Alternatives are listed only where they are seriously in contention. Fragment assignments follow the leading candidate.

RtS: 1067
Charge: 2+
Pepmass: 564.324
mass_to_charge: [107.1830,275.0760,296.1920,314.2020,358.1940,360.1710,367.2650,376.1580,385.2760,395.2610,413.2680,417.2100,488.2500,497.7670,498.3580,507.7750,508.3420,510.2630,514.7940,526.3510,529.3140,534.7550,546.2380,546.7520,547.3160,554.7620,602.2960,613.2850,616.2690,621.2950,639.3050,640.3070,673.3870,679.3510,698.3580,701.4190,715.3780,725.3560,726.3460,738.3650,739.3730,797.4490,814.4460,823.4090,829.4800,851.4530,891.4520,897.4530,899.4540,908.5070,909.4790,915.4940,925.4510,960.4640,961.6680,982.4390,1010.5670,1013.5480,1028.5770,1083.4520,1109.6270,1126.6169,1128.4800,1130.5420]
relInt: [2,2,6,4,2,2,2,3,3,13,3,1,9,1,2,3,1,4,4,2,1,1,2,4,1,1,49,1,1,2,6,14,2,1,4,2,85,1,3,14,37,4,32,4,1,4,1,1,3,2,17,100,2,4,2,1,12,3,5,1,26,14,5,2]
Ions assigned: y8 at 915.4940, y6 at 715.3780, y5 at 602.2960, y7 at 814.4460, b4-H2O at 395.2610, y9-H2O at 1010.5670, y4 at 488.2500, b3-H2O at 296.1920, y9 at 1028.5770, y9++ at 514.7940, b3 at 314.2020, y6-NH3 at 698.3580, a4 at 385.2760, b4 at 413.2680, a5 at 498.3580, y6++ at 358.1940, b5 at 526.3510, b5-H2O at 508.3420, y3 at 417.2100
Best match: VLTVINANQR
How sure: confident
Lower-ranked matches: none found
Modifications: none
Elemental formula: C48H86N16O15
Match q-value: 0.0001
From protein: 60S ribosomal protein L35 (PDIGIT_LOCUS644, A0A9W4XJP2)
Residues: 111-120
Protein's organism: Periconia digitata
Neutral mass: 1126.633 Da
Stretches of unproven order: N8-R10
Probable second peptide in the scan: GC[Carbamidomethyl]GIVEYATR (2+, m/z 563.27): b3 at 275.0760, y4 at 510.2630, b6 at 616.2690, y5 at 639.3050, y7 at 851.4530

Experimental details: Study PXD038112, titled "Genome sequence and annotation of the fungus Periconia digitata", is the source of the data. The sample analysed here came from Periconia digitata. Experimental condition: strain: Y3 (CNCM I-4278); material: mycelium. Protease for the digest: trypsin. Instrument = timsTOF Pro.